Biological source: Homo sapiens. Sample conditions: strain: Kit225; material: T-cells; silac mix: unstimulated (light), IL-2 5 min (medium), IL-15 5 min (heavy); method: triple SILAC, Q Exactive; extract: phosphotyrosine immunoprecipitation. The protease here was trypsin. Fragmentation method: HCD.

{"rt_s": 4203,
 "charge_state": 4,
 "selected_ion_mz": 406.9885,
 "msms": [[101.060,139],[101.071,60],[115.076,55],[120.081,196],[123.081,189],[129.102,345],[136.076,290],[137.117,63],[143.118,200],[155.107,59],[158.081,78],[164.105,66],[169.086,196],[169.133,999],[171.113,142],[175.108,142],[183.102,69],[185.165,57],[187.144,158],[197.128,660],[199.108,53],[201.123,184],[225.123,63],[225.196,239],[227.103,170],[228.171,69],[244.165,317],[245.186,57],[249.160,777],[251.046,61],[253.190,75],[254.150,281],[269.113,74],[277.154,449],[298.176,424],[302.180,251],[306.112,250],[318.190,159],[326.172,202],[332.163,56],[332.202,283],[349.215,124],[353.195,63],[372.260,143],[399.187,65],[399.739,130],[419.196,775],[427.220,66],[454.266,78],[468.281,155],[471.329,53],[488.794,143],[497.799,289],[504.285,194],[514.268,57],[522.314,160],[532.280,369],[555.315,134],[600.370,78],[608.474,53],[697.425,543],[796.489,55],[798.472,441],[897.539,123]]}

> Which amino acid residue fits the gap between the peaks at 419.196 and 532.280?
Measured gap 113.084 versus residue mass 113.084: a match to leucine or isoleucine (L/I).

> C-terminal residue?
Lysine (K)

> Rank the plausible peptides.
LSAM(+15.99)LVPVTPEVKPK 0.99

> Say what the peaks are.
y1-H2O+ 129.102; b2+ 201.123; y2+ 244.165; b3-H2O+ 254.150; internal PVT 298.176; internal SAM(+15.99) 306.112; internal PEV 326.172; internal AM(+15.99)L 332.163; y9+++ 332.202; y6++ 349.215; y3+ 372.260; y7++ 399.739; b4+ 419.196; internal VTPE 427.220; internal PEVK 454.266; b5-CH4SO+ 468.281; y4+ 471.329; y9-H2O++ 488.794; y9++ 497.799; a5+ 504.285; b5-H2O+ 514.268; b5+ 532.280; y5+ 600.370; y6+ 697.425; y7+ 798.472; y8+ 897.539

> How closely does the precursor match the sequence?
-1.3 ppm, based on a calculated m/z of 406.9890.

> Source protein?
High mobility group nucleosome-binding domain-containing protein 5 (HMGN5, P82970), residues 23 to 37.

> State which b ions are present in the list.
b2, b4 and b5.

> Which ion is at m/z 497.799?
The peak at m/z 497.799 is y9++: the last 9 residues (PVTPEVKPK), charge 2+.